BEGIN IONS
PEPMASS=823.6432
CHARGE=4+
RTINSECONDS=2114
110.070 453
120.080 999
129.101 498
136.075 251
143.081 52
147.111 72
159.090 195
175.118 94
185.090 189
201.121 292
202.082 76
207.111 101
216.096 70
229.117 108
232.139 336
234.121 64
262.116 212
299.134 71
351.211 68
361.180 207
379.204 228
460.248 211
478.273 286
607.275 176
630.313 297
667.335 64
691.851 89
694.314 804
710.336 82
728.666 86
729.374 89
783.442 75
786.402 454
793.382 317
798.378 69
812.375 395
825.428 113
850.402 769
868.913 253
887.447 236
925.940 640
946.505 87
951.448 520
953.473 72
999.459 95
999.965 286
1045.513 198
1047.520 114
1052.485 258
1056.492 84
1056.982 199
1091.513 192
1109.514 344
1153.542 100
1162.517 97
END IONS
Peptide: LGAHVGEGTTVMHEGFINFNAGTTGVSM[+15.9949]VEGR, 0.99
Molecular formula: C140H219N41O47S2
Share of listed intensity explained: 75%
Source protein: 2,3,4,5-tetrahydropyridine-2,6-dicarboxylate N-succinyltransferase (dapD, Q9KPN7)
Observed mass: 3290.544 Da
Order not shown by the fragments: L1-H4, G6-E14, G15-F16, F19-N20
Peak annotations: 110.07 (immonium H); 120.08 (immonium F); 175.12 (y1); 201.12 (internal TV); 229.12 (internal VE); 232.14 (y2); 234.12 (internal NF-CO); 262.12 (internal NF); 351.21 (a4); 361.18 (y3); 379.20 (b4); 460.25 (y4); 478.27 (b5); 607.28 (y5); 630.31 (y6-CH4SO); 694.31 (y6); 710.34 (b14^2); 786.40 (y8-CH4SO); 793.38 (y7); 812.38 (b16^2); 850.40 (y8); 868.91 (b17^2); 887.45 (y9-CH4SO); 925.94 (b18^2); 951.45 (y9); 1045.51 (y11-CH4SO); 1052.49 (y10); 1056.49 (b20^2); 1091.51 (y11-H2O); 1109.51 (y11)

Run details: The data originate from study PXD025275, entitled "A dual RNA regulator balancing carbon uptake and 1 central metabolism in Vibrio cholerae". The sample analysed here came from Vibrio cholerae O1 biovar El Tor str. N16961. Recorded for this sample: material: cell lysate immunoprecipitate; genotype: wild type with SPA-tagged vcdP over-expression plasmid; treatment: anti-FLAG pull-down; medium: LB; time: mid-log phase. The sample was digested using trypsin. Instrument used: Q Exactive Plus. Fragmentation used: HCD.